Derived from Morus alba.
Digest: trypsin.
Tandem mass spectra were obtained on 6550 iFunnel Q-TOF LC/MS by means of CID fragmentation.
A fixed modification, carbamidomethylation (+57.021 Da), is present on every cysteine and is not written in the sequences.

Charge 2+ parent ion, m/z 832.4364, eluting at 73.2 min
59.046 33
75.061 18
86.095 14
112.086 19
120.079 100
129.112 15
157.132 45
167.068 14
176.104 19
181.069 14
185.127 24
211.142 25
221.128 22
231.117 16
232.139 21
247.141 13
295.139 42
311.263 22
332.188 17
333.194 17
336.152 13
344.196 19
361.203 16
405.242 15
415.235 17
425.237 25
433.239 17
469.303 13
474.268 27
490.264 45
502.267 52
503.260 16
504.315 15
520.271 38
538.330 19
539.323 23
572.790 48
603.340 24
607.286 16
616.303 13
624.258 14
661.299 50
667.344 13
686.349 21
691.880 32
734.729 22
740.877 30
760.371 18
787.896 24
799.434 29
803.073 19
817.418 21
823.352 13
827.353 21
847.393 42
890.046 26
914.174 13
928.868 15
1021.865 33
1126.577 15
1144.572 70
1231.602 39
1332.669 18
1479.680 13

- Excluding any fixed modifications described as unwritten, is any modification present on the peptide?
  No modification to report.

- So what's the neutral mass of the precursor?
  In daltons, 1662.858, from (m/z − 1.00728) × 2.

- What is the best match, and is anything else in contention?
  ALFTSPSISVWDQGR
Conf.: fairly confident

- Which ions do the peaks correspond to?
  [(232.139, "y2 +GR"), (661.299, "y5 +WDQ"), (760.371, "y6 +V"), (847.393, "y7 +S"), (1144.572, "y10 +PSI"), (572.790, "y10^2"), (1231.602, "y11 +S"), (616.303, "y11^2"), (1332.669, "y12 +T"), (185.127, "b2 +AL"), (433.239, "b4 +FT"), (520.271, "b5 +S"), (1126.577, "y10-H2O"), (787.896, "y14-H2O^2"), (415.235, "b4-H2O"), (502.267, "b5-H2O"), (686.349, "b7-H2O"), (799.434, "b8-H2O"), (157.132, "a2"), (336.152, "internal FTS"), (86.095, "immonium L/I"), (112.086, "immonium R-NH3"), (120.079, "immonium F"), (129.112, "immonium R")]

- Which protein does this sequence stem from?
  glucan endo-1,3-beta-D-glucosidase (V5XWU1), residues 218 to 232.

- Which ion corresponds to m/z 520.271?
  Peak m/z 520.271 -> b5: the first 5 residues (ALFTS), charge 1+.

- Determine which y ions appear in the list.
  y2, y5, y6, y7, y10, y11 and y12.

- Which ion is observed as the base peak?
  It is immonium F at m/z 120.079: the immonium ion of phenylalanine.